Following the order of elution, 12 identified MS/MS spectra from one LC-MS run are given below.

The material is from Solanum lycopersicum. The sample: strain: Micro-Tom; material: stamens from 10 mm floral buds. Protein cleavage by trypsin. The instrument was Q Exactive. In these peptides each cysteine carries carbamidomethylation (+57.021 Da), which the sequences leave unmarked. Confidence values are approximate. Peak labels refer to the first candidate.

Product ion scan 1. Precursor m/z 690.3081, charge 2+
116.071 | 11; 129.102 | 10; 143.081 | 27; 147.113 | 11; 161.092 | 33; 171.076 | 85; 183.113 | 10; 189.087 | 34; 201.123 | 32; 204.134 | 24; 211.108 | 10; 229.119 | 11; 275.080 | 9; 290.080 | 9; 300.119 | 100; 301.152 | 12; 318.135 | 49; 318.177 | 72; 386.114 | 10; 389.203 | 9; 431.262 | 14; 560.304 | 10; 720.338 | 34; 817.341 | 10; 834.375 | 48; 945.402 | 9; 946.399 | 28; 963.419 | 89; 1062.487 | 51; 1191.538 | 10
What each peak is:
- y1, 147.113
- y2, 204.134
- y3, 318.177
- y4, 431.262
- y5, 560.304
- y6, 720.338
- y7, 834.375
- y8, 963.419
- y9, 1062.487
- y10, 1191.538
- b2, 189.087
- b3, 318.135
- y1-H2O, 129.102
- y3-NH3, 301.152
- y7-NH3, 817.341
- y8-H2O, 945.402
- y8-NH3, 946.399
- b2-H2O, 171.076
- b3-H2O, 300.119
- a2, 161.092
- internal EV-CO, 201.123
- internal EV-H2O, 211.108
- internal EV, 229.119
- internal NC, 275.080
- internal CE, 290.080
ID: STEVENCEINGK
P(correct): 99%
PTMs: only the fixed ones; Intensity explained: 92%; Observed mass: 1378.602 Da

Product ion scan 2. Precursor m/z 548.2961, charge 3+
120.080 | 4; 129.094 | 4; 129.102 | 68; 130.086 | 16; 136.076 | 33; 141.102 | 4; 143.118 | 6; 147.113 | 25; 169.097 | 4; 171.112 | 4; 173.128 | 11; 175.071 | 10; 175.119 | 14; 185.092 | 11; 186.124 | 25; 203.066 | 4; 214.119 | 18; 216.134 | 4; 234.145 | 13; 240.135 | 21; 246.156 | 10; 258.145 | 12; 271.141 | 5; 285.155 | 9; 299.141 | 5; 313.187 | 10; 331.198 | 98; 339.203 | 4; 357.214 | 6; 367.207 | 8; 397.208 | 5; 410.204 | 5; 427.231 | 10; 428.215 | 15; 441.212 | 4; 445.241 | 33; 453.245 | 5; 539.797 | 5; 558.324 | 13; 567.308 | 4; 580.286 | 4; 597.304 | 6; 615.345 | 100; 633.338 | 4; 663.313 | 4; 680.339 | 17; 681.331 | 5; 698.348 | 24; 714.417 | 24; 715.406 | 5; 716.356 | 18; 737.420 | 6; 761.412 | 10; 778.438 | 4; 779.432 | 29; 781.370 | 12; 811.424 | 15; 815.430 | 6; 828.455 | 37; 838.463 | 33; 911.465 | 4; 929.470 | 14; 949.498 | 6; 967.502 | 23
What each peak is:
- y1, 147.113
- y2, 234.145
- y3, 331.198
- y4, 445.241
- y5, 558.324
- y6, 615.345
- y7, 714.417
- y8, 828.455
- b2, 258.145
- b3, 357.214
- b7, 716.356
- b8, 815.430
- b9, 929.470
- y1-H2O, 129.102
- y1-NH3, 130.086
- y2-H2O, 216.134
- y3-H2O, 313.187
- y4-H2O, 427.231
- y4-NH3, 428.215
- y4-H2O²⁺, 214.119
- y8-NH3, 811.424
- b2-H2O, 240.135
- b3-H2O, 339.203
- b4-H2O, 453.245
- b6-H2O, 597.304
- b7-H2O, 698.348
- b9-H2O, 911.465
- internal GI-CO, 143.118
- internal GI, 171.112
- internal PS, 185.092
- internal VNG, 271.141
- internal GIN, 285.155
ID: EKVNGSTVNVGINPSK
P(correct): 99%
PTMs: none; Intensity explained: 67%; From protein: KOW domain-containing protein (LOC101267290, A0A3Q7G5V9); Observed mass: 1641.866 Da

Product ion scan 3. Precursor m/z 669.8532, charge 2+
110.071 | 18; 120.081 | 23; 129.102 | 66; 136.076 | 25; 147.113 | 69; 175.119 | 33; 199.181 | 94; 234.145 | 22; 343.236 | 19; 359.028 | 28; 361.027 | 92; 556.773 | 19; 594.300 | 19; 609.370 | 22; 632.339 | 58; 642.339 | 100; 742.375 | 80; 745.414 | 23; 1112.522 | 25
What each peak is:
- y1, 147.113
- y2, 234.145
- y6, 632.339
- y7, 745.414
- y10, 1112.522
- y10²⁺, 556.773
- b5, 594.300
- y1-H2O, 129.102
- a2, 199.181
- Imm-H, 110.071
ID: IIDDHLGNINSK
P(correct): 90%
PTMs: none; Intensity explained: 50%; From protein: Methylenetetrahydrofolate reductase (A0A3Q7GLC6); Observed mass: 1337.692 Da

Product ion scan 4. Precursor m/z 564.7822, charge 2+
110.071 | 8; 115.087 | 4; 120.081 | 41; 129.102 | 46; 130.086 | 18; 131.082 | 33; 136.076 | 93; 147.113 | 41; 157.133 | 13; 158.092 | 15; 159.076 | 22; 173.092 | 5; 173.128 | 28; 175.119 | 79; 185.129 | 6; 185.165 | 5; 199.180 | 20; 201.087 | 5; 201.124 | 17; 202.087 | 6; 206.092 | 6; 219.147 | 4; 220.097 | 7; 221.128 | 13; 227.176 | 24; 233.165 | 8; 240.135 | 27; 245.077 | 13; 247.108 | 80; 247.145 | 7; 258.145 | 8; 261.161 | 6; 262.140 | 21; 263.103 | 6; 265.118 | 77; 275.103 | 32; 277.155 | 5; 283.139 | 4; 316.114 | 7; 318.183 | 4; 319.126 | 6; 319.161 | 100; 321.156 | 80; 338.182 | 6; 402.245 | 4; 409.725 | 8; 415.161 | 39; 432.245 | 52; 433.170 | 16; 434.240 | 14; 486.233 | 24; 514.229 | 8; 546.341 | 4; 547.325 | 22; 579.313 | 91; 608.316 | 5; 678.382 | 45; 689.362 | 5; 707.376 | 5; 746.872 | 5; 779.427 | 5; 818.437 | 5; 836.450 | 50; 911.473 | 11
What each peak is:
- y1, 147.113
- y2, 262.140
- y3, 319.161
- y4, 432.245
- y5, 579.313
- y6, 678.382
- y7, 779.427
- y8, 836.450
- y1-H2O, 129.102
- y1-NH3, 130.086
- y8-H2O, 818.437
- y8-H2O²⁺, 409.725
- b2-H2O, 275.103
- b4-H2O, 433.170
- a2, 265.118
- internal GT-CO, 131.082
- internal GT, 159.076
- internal TV-CO, 173.128
- internal TV, 201.124
- internal VF-CO, 219.147
- internal FI-CO, 233.165
- internal GTV-H2O, 240.135
- internal VF, 247.145
- internal GTV, 258.145
- internal FI, 261.161
- internal FIG, 318.183
- Imm-F, 120.081
- Imm-Y, 136.076
ID: EYGTVFIGDK
P(correct): 99%
PTMs: none; Intensity explained: 61%; From protein: Uncharacterized protein (A0A3Q7FTM5); Observed mass: 1127.550 Da

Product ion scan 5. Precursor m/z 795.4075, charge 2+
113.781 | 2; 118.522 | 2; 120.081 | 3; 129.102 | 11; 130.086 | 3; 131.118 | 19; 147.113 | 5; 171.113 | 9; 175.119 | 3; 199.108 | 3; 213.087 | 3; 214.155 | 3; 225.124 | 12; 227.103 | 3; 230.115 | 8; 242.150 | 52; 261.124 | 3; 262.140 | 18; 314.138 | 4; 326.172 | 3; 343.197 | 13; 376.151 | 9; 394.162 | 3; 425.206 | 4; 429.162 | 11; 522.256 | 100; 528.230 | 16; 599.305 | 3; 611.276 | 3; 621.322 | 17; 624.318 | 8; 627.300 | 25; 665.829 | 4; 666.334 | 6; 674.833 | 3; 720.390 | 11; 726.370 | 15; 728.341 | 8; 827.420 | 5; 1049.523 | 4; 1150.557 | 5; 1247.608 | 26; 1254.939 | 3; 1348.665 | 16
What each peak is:
- y1, 147.113
- y2, 262.140
- y3, 425.206
- y4, 522.256
- y5, 621.322
- y6, 720.390
- y9, 1049.523
- y10, 1150.557
- y11, 1247.608
- y11²⁺, 624.318
- y12, 1348.665
- y12²⁺, 674.833
- b2, 242.150
- b3, 343.197
- y1-H2O, 129.102
- y1-NH3, 130.086
- y12-H2O²⁺, 665.829
- y12-NH3²⁺, 666.334
- b2-NH3, 225.124
- b3-NH3, 326.172
- a2, 214.155
- internal TP-CO, 171.113
- internal TP, 199.108
- internal QT, 230.115
- internal PY, 261.124
- internal PTD, 314.138
- internal PYD, 376.151
- internal PTDD, 429.162
- internal PTDDV, 528.230
- internal PTDDVV, 627.300
ID: IQTPTDDVVVPYDK
P(correct): 99%
PTMs: none; Intensity explained: 84%; From protein: UTP--glucose-1-phosphate uridylyltransferase (A0A3Q7GKC8); Observed mass: 1588.800 Da

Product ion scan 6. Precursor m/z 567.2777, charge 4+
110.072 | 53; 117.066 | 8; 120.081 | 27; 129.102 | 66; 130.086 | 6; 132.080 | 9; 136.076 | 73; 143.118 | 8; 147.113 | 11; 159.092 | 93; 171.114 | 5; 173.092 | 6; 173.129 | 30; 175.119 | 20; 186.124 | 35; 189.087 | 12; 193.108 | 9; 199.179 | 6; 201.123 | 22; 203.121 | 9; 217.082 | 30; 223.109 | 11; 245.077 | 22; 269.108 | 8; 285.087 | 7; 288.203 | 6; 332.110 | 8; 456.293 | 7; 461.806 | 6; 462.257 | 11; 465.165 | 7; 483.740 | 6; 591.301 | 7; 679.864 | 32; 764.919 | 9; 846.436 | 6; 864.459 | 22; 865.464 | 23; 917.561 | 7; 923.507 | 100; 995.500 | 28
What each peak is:
- y1, 175.119
- y2, 288.203
- y8, 923.507
- y8²⁺, 462.257
- y12²⁺, 679.864
- y14²⁺, 764.919
- a2, 117.066
- internal GI-CO, 143.118
- internal GI, 171.114
- internal IS-CO, 173.129
- internal GK, 186.124
- internal TS, 189.087
- internal IS, 201.123
- internal DE-CO, 217.082
- internal DE, 245.077
- internal DEYG, 465.165
- Imm-H, 110.072
- Imm-Y, 136.076
- Imm-W, 159.092
ID: SGWDEYGISYGKPTSNVHIR
P(correct): 90%
PTMs: none; Intensity explained: 66%; From protein: Pectate lyase superfamily protein domain-containing protein (LOC101264974, A0A3Q7J1M8); Observed mass: 2265.082 Da

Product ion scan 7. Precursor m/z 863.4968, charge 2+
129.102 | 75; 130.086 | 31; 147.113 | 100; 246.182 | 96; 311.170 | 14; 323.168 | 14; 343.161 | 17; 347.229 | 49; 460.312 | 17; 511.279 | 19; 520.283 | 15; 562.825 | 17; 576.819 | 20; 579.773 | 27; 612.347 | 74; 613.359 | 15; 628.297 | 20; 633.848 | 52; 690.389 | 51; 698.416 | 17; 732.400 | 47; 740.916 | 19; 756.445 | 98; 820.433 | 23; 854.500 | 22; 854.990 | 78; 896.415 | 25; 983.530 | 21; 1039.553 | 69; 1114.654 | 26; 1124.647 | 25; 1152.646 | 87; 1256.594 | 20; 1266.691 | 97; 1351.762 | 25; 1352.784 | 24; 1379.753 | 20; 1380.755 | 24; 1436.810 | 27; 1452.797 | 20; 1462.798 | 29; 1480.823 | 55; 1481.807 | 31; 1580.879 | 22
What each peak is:
- y1, 147.113
- y2, 246.182
- y3, 347.229
- y4, 460.312
- y11, 1114.654
- y14²⁺, 756.445
- b3, 343.161
- b5, 612.347
- b10, 1039.553
- b10²⁺, 520.283
- b11, 1152.646
- b11²⁺, 576.819
- b12, 1266.691
- b12²⁺, 633.848
- b13, 1379.753
- b13²⁺, 690.389
- b14, 1480.823
- b14²⁺, 740.916
- y1-H2O, 129.102
- y1-NH3, 130.086
- b10-H2O²⁺, 511.279
- b14-H2O, 1462.798
- b14-NH3²⁺, 732.400
- a11, 1124.647
- p-H2O²⁺, 854.500
- p-NH3²⁺, 854.990
- b13 iso1, 1380.755
ID: VDQLRPTATGLNLTVK
P(correct): 99%
PTMs: none; Intensity explained: 78%; From protein: Single-stranded DNA binding protein Ssb-like OB fold domain-containing protein (LOC101251472, A0A3Q7GCI1); Observed mass: 1724.979 Da

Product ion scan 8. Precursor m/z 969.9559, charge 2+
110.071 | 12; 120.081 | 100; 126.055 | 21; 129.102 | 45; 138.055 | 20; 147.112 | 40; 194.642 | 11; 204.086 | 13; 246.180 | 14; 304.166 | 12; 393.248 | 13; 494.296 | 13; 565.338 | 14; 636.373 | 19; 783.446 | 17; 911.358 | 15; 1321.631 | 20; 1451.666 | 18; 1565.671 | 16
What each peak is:
- y1, 147.112
- y2, 246.180
- y3, 393.248
- y4, 494.296
- y5, 565.338
- y6, 636.373
- y7, 783.446
- y12, 1321.631
- b3, 304.166
- a2, 129.102
- Imm-H, 110.071
- Imm-F, 120.081
ID: VGFANEDNDGHFAATFVK
P(correct): 99%
PTMs: none; Intensity explained: 74%; From protein: FAS1 domain-containing protein (LOC101260248, A0A3Q7HCZ8); Observed mass: 1937.897 Da

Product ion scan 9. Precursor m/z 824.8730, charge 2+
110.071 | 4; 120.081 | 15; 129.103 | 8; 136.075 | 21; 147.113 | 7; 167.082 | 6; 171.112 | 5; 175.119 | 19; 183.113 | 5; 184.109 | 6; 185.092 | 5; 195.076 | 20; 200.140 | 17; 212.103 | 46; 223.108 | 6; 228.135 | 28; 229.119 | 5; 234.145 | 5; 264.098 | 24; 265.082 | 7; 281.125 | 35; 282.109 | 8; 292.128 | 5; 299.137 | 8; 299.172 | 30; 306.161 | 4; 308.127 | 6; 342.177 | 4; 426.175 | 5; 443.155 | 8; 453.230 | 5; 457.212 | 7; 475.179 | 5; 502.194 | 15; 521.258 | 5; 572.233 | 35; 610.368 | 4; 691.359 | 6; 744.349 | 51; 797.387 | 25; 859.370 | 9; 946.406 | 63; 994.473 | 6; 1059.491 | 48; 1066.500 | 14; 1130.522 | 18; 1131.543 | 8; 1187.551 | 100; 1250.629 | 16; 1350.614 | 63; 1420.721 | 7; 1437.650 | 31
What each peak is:
- y1, 175.119
- y2, 306.161
- y3, 453.230
- y5, 744.349
- y6, 859.370
- y7, 946.406
- y8, 1059.491
- y9, 1130.522
- y10, 1187.551
- y11, 1350.614
- y12, 1437.650
- b2, 212.103
- b3, 299.137
- b2-NH3, 195.076
- b3-H2O, 281.125
- b3-NH3, 282.109
- b5-NH3, 502.194
- a2, 184.109
- internal PS-H2O, 167.082
- internal PS, 185.092
- internal YQ, 292.128
- internal SYG, 308.127
- Imm-F, 120.081
- Imm-Y, 136.075
ID: NPSYGALSDYQFMR
P(correct): 99%
PTMs: none; Intensity explained: 66%; From protein: Methylenetetrahydrofolate reductase (A0A3Q7GLC6); Observed mass: 1647.731 Da
Another precursor seems to contribute: NIAVALASTDGLSAESK (2+, m/z 823.93): y1 147.113, b2 228.135, y2 234.145, b3 299.172, y5 521.258, y7 691.359, y10 994.473

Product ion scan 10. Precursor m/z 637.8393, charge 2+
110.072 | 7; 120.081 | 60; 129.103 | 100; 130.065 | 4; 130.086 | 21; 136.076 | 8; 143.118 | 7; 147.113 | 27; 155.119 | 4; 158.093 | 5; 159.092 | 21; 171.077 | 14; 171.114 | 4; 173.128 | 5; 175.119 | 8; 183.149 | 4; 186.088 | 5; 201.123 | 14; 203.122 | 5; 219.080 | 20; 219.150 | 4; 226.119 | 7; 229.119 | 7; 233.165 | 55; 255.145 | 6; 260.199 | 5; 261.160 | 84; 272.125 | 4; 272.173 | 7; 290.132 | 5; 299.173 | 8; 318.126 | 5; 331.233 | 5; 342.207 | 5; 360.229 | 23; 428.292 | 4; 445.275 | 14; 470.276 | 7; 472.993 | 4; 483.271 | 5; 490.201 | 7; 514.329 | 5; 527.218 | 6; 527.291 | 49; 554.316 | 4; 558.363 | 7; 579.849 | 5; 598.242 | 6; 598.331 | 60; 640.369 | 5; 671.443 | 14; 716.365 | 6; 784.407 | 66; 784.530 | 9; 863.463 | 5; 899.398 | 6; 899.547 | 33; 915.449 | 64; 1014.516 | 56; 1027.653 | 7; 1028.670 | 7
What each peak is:
- y1, 175.119
- y2, 272.173
- y4, 470.276
- y5, 527.291
- y6, 598.331
- y7, 784.407
- y8, 915.449
- y9, 1014.516
- b2, 261.160
- b3, 360.229
- y1-NH3, 158.093
- y2-NH3, 255.145
- a2, 233.165
- internal AGP, 226.119
- internal MW-CO, 290.132
- internal MW, 318.126
- Imm-F, 120.081
- Imm-W, 159.092
ID: LFVMWAGPTPR
P(correct): 99%
PTMs: none; Intensity explained: 57%; From protein: Putative cytochrome P450 (Q9M4X2); Observed mass: 1273.664 Da

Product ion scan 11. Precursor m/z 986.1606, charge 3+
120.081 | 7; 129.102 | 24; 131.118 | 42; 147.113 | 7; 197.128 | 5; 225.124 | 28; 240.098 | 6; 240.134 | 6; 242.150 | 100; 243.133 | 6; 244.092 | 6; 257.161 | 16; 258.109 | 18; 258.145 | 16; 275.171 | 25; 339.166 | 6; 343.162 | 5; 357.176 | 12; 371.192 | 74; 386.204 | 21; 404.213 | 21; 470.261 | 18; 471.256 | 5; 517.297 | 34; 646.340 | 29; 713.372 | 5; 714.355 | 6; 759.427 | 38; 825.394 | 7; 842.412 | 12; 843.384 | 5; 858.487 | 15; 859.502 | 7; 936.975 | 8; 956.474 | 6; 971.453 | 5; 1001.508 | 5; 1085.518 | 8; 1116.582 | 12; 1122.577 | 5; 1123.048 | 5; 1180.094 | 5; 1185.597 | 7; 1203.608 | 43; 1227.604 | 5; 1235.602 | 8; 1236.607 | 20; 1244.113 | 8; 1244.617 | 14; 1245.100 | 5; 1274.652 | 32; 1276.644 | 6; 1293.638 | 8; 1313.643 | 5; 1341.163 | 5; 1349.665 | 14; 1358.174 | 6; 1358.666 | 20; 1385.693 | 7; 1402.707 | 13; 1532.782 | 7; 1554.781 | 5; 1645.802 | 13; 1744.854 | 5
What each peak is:
- y1, 147.113
- y2, 275.171
- y3, 404.213
- y4, 517.297
- y5, 646.340
- y6, 759.427
- y7, 858.487
- y9, 1116.582
- y10, 1203.608
- y11, 1274.652
- y12, 1402.707
- y14, 1645.802
- y15, 1744.854
- y16²⁺, 936.975
- y17²⁺, 1001.508
- y19²⁺, 1122.577
- y20²⁺, 1180.094
- y21²⁺, 1244.113
- y22²⁺, 1293.638
- y23²⁺, 1358.174
- b2, 242.150
- b3, 371.192
- b4, 470.261
- b12²⁺, 713.372
- b13, 1554.781
- y1-H2O, 129.102
- y2-H2O, 257.161
- y2-NH3, 258.145
- y3-H2O, 386.204
- y10-H2O, 1185.597
- y12-NH3, 1385.693
- y21-NH3²⁺, 1235.602
- y23-NH3²⁺, 1349.665
- b2-NH3, 225.124
- internal QE-H2O, 240.098
- internal EL, 243.133
- internal QD, 244.092
- internal QE, 258.109
- internal QEV-H2O, 339.166
- internal VQD, 343.162
- internal QEV, 357.176
- internal EKVN, 471.256
- y21²⁺ iso1, 1244.617
ID: LQEVQDELEKVNEQASEEVLEIEQK
P(correct): 99%
PTMs: none; Intensity explained: 80%; From protein: NAP1-related protein 2 (A0A3Q7F221); Observed mass: 2955.460 Da

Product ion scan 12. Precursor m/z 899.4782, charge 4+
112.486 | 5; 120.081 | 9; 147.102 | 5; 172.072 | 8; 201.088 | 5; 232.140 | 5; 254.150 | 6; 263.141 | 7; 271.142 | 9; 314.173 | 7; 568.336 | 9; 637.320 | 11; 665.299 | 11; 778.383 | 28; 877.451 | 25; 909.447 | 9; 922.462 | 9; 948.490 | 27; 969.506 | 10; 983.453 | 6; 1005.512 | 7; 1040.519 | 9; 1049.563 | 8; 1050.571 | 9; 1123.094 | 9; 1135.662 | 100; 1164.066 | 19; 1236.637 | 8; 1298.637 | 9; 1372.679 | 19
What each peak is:
- y2, 232.140
- y11, 1135.662
- y11²⁺, 568.336
- b7, 665.299
- b8, 778.383
- b9, 877.451
- b10, 948.490
- b11, 1005.512
- b14²⁺, 637.320
- internal GN, 172.072
- internal AE, 201.088
- internal NGV, 271.142
- internal AEI, 314.173
ID: HAGDLGNIVAGPNGVAEISISDMQIPLSGVHSILGR
P(correct): 90%
PTMs: none; Intensity explained: 62%; From protein: Superoxide dismutase [Cu-Zn] (LOC101264296, A0A3Q7FIF3); Observed mass: 3593.884 Da